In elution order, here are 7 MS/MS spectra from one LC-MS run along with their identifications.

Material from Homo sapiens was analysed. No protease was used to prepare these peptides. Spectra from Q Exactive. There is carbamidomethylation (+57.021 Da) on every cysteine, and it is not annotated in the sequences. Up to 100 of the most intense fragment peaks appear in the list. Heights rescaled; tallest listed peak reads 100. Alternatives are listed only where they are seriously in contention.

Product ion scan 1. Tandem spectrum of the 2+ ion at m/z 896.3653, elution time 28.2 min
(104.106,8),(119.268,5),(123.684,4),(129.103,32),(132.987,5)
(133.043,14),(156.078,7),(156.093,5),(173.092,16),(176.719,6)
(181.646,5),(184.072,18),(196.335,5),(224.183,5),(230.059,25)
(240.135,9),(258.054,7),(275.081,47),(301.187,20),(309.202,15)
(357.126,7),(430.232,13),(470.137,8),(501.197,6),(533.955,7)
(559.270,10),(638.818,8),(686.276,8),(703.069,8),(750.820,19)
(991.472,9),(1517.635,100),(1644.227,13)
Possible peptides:
1. CNPDSNSANCLEEKGP - 0.90
Modified residues: only the fixed ones
Explained intensity: 55%
Precursor neutral mass: 1790.716 Da
Assigned peaks:
a1 133.043
y2 173.092
b2-NH3 258.054
b2 275.081
y3 301.187
y4 430.232
b4-NH3 470.137
int. PDSNS 501.197
y5 559.270
y14-NH3++ 750.820
y14 1517.635

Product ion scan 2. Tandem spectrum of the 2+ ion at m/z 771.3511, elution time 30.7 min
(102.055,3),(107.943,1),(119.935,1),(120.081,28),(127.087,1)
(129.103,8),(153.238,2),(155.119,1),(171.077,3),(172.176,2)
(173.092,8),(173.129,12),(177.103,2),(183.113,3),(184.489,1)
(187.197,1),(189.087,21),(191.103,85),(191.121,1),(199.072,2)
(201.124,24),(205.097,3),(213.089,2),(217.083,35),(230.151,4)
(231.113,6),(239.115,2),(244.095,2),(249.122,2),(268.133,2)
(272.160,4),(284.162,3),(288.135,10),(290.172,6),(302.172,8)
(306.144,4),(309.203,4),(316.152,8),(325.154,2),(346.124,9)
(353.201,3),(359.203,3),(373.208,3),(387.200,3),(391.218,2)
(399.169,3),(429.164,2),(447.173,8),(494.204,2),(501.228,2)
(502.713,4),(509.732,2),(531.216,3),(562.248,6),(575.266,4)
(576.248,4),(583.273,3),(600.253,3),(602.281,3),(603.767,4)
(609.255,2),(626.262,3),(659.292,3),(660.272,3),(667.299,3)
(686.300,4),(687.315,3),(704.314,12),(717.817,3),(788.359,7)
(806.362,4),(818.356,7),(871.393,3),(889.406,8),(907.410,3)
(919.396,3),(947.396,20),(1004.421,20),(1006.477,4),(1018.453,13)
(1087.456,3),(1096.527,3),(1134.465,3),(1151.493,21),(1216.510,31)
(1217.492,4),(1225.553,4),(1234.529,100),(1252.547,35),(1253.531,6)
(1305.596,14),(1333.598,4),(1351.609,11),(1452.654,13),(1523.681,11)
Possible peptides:
1. SEETKENEGFTVTA - 0.99
Modified residues: none
Explained intensity: 73%
Precursor neutral mass: 1540.688 Da
Assigned peaks:
immonium E 102.055
immonium F 120.081
y2-H2O 173.092
int. TV-CO 173.129
int. GF-CO 177.103
int. TV-H2O 183.113
a2 189.087
y2 191.103
b2-H2O 199.072
int. TV 201.124
int. GF 205.097
b2 217.083
int. TK 230.151
int. FT-H2O 231.113
int. EN 244.095
int. FT 249.122
y3-H2O 272.160
int. TVT-H2O 284.162
int. GFT-H2O 288.135
y3 290.172
int. TVT 302.172
int. GFT 306.144
b3 346.124
y4-H2O 373.208
y4 391.218
b4-H2O 429.164
b4 447.173
b9-NH3++ 494.204
int. KENE 501.228
b9++ 502.713
b5 575.266
b10++ 576.248
b12-H2O++ 667.299
b6-H2O 686.300
b6 704.314
b13-H2O++ 717.817
b7 818.356
a8 919.396
b8 947.396
b9 1004.421
b10-NH3 1134.465
b10 1151.493
b11-H2O 1234.529
b11 1252.547
b12-H2O 1333.598
b12 1351.609
b13 1452.654

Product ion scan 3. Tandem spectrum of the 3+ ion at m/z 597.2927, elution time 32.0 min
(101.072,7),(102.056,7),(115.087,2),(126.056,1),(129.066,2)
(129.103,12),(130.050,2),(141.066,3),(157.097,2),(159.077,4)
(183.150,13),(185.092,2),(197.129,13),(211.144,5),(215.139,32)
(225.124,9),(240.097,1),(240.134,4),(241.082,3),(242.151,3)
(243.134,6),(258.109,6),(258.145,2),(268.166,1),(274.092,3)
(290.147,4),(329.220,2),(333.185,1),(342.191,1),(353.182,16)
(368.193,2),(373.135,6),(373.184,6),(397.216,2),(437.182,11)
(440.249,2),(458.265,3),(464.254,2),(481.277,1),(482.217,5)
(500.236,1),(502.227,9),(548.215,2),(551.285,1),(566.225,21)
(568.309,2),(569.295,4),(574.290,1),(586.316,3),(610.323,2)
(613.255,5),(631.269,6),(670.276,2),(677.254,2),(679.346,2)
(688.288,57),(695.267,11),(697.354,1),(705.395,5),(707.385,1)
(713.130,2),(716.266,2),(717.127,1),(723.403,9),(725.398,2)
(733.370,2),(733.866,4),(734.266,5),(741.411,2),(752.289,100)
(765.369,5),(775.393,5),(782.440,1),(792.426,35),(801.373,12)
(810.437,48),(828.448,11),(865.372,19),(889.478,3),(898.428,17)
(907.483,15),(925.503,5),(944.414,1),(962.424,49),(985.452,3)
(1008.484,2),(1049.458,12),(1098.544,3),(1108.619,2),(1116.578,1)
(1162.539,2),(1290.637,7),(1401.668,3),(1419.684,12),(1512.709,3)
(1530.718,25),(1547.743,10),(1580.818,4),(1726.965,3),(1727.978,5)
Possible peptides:
1. ELQEKLSPLGEEM(ox)RD - 0.99
Modified residues: oxidation on M13
Explained intensity: 77%
Precursor neutral mass: 1788.856 Da
Assigned peaks:
immonium Q 101.072
a1 102.056
int. SP-CO 157.097
int. PL-CO 183.150
int. SP 185.092
int. PL 211.144
a2 215.139
b2-H2O 225.124
int. QE-H2O 240.097
int. EK-H2O 240.134
int. LQ 242.151
b2 243.134
int. QE 258.109
int. EK 258.145
int. PLG 268.166
y2 290.147
int. KLS 329.220
b3-H2O 353.182
y3-CH4SO 373.184
y3 437.182
int. EKLS 458.265
b4 500.236
y4-CH4SO 502.227
y4-H2O 548.215
y4 566.225
b5-H2O 610.323
y5-CH4SO 631.269
y5-H2O 677.254
y6-CH4SO 688.288
y5 695.267
b6-H2O 723.403
b6 741.411
y6 752.289
y13-H2O++ 765.369
y7-CH4SO 801.373
b7-H2O 810.437
b7 828.448
y7 865.372
y8-CH4SO 898.428
b8-H2O 907.483
b8 925.503
y8-H2O 944.414
y8 962.424
y9 1049.458
y10-CH4SO 1098.544
y10 1162.539
y11 1290.637
y12-H2O 1401.668
y12 1419.684
y13-NH3 1530.718
y13 1547.743

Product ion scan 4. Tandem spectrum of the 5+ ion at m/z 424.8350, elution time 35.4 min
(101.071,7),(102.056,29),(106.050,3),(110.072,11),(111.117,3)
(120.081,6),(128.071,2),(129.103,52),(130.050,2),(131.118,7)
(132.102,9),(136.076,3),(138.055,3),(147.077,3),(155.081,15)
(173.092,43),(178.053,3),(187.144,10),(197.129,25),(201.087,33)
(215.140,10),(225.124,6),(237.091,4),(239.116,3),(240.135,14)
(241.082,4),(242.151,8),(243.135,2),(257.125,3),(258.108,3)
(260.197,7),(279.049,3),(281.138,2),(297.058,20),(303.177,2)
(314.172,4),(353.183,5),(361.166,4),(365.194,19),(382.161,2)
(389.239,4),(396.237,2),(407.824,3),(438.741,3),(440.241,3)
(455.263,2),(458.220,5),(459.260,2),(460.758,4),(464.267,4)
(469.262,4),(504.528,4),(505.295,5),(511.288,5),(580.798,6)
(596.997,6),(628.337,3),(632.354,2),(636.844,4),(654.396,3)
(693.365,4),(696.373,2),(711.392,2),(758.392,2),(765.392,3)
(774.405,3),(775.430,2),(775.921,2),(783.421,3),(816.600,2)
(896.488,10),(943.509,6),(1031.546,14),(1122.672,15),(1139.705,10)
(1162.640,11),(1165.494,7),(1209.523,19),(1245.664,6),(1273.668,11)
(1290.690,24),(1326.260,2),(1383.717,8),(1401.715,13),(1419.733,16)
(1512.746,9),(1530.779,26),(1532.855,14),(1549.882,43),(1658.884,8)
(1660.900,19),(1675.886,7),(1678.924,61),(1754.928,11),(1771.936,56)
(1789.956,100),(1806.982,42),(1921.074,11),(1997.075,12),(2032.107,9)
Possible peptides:
1. AELQEGARQKLHELQEKL - 0.99
Modified residues: none
Explained intensity: 40%
Precursor neutral mass: 2119.139 Da
Assigned peaks:
immonium Q 101.071
immonium E 102.056
immonium H 110.072
y1 132.102
a2 173.092
b2 201.087
int. EGA 258.108
y2 260.197
b3 314.172
y3 389.239
y7 896.488
y13-NH3 1532.855
y13 1549.882
y14-H2O 1660.900
y14 1678.924
y15-NH3 1789.956
y15 1806.982

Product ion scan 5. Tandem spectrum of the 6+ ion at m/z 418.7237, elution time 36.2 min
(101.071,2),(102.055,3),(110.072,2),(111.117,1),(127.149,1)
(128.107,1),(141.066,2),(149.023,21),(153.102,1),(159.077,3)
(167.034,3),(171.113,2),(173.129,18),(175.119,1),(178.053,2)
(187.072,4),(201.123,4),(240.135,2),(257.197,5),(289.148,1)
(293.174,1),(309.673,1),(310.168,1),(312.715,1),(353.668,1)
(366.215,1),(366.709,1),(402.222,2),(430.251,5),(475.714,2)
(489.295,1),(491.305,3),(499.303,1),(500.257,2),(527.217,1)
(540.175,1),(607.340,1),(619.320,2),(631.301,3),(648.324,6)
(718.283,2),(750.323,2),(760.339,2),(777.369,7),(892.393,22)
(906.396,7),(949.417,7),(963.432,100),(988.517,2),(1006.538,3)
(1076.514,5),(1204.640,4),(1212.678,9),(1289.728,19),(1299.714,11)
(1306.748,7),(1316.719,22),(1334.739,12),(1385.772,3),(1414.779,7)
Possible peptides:
1. QKLHELQEKLSPLGEEMRDRA - 0.90
Modified residues: none
Explained intensity: 62%
Precursor neutral mass: 2506.299 Da
Assigned peaks:
a1 101.071
immonium E 102.055
immonium H 110.072
int. GE-CO 159.077
int. LG 171.113
int. LS-CO 173.129
int. GE 187.072
int. LS 201.123
b2-NH3 240.135
b5-H2O++ 309.673
b5-NH3++ 310.168
b6-H2O++ 366.215
b6-NH3++ 366.709
b4-H2O 489.295
y4-NH3 500.257
b5-NH3 619.320
y5-NH3 631.301
y5 648.324
y6-NH3 760.339
y6 777.369
y7 906.396
y8 963.432
b8-H2O 988.517
b8 1006.538
y9 1076.514
a11 1306.748
b11-H2O 1316.719
b11 1334.739
b12-NH3 1414.779

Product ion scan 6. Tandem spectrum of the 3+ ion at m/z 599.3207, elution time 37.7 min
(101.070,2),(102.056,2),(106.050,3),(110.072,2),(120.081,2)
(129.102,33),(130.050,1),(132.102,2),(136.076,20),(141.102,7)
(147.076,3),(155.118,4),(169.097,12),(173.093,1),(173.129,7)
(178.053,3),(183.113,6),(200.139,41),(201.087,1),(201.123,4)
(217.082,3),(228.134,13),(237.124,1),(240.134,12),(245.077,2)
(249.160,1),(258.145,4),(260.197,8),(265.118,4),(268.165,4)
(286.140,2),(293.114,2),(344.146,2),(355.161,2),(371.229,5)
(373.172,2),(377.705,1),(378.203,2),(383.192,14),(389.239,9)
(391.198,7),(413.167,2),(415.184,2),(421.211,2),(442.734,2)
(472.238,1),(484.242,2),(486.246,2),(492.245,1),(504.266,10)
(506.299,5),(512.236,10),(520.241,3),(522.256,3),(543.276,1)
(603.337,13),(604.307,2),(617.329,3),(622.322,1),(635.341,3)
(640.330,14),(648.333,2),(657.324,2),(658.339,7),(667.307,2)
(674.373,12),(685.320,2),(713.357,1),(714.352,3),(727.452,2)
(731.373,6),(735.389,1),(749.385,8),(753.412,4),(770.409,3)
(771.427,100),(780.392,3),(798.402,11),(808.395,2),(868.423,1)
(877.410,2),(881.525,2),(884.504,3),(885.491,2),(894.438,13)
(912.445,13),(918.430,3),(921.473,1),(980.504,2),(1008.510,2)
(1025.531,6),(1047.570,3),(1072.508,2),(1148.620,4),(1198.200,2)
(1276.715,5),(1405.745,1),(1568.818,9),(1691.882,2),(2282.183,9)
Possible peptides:
1. NLYEKTYLPAVDEKL - 0.99
Modified residues: none
Explained intensity: 74%
Precursor neutral mass: 1794.940 Da
Assigned peaks:
immonium E 102.056
y1 132.102
immonium Y 136.076
int. PA-CO 141.102
int. PA 169.097
a2 200.139
int. DE-CO 217.082
b2 228.134
int. TY-CO 237.124
int. EK-H2O 240.134
int. DE 245.077
int. EK 258.145
y2 260.197
int. TY 265.118
int. PAV 268.165
int. AVD 286.140
int. YE 293.114
int. VDE 344.146
int. DEK-H2O 355.161
y3-H2O 371.229
int. DEK 373.172
y7-NH3++ 377.705
int. TYL 378.203
int. PAVD 383.192
y3 389.239
b3 391.198
int. AVDE 415.184
int. YEK 421.211
int. VDEK 472.238
a4 492.245
y4 504.266
int. KTYL 506.299
int. PAVDE 512.236
b4 520.241
int. YEKT 522.256
y5 603.337
int. PAVDEK 640.330
b5 648.333
y6 674.373
b6-H2O 731.373
b6 749.385
y7-H2O 753.412
y7 771.427
y8 884.504
b7-H2O 894.438
b7 912.445
b8-NH3 1008.510
b8 1025.531
y9 1047.570
y10 1148.620
y11 1276.715
y12 1405.745
y13 1568.818

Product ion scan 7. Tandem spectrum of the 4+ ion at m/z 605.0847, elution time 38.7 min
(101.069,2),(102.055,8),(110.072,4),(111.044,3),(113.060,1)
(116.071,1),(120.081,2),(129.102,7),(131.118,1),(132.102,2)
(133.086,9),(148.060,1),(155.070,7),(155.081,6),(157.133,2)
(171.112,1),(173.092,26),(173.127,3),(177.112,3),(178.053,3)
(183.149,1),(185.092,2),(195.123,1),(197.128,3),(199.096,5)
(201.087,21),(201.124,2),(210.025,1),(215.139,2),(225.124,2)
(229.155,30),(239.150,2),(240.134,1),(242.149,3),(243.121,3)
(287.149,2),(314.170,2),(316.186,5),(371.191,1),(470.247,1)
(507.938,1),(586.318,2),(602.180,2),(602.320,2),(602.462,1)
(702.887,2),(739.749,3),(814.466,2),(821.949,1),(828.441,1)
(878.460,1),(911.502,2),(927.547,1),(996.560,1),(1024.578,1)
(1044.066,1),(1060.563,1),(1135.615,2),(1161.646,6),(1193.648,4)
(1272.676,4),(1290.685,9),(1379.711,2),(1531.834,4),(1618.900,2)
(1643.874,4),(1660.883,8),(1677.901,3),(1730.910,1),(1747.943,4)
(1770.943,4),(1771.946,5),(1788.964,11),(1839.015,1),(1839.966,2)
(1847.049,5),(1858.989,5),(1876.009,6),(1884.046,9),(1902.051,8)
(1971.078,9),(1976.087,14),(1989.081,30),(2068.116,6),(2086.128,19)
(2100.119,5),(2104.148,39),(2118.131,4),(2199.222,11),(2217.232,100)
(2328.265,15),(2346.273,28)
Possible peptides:
1. AELQEGARQKLHELQEKLSPL - 0.99
Modified residues: none
Explained intensity: 59%
Precursor neutral mass: 2416.310 Da
Assigned peaks:
immonium Q 101.069
immonium E 102.055
immonium H 110.072
y1 132.102
a2 173.092
int. LS-CO 173.127
int. SP 185.092
b2 201.087
int. LS 201.124
y2 229.155
int. LQ 242.149
b3 314.170
y3 316.186
int. ELQ 371.191
y19+++ 739.749
y7 814.466
y8 927.547
y18-NH3++ 1044.066
y10 1193.648
y16 1847.049
y17 1976.087
y18-H2O 2086.128
y18 2104.148
y19-H2O 2199.222
y19 2217.232
y20-H2O 2328.265
y20 2346.273